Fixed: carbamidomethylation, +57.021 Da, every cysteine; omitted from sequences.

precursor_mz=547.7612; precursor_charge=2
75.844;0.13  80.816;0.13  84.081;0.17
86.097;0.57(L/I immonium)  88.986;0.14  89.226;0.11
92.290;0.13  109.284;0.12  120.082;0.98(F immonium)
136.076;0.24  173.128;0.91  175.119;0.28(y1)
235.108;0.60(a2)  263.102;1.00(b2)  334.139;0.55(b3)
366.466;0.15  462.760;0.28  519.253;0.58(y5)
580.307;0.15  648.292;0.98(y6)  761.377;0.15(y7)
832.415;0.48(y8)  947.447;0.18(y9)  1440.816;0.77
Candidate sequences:
#1 FDALEASEGR [99%]
Modifications: none | Formula: C46H71N13O18 | Calculated mass: 1093.5040 Da | Mass error: +3.5 ppm | Intensity explained: 65% | Cleavages seen: 6 of 9 | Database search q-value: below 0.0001 | Organism: Verticillium dahliae | Order taken from the database: A6-G9

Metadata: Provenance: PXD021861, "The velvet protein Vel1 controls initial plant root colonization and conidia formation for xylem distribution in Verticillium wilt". The sample comes from Verticillium dahliae JR2. Conditions of this sample: strain: JR2; material: mycelium; medium: potato dextrose medium; time: 72 h growth; extract: GFP-Trap affinity pull-down. The peptides result from digestion with trypsin. Which instrument? Q Exactive HF. These are deconvoluted peaks, so an ion of higher charge, the precursor included, can appear at its 1+ m/z.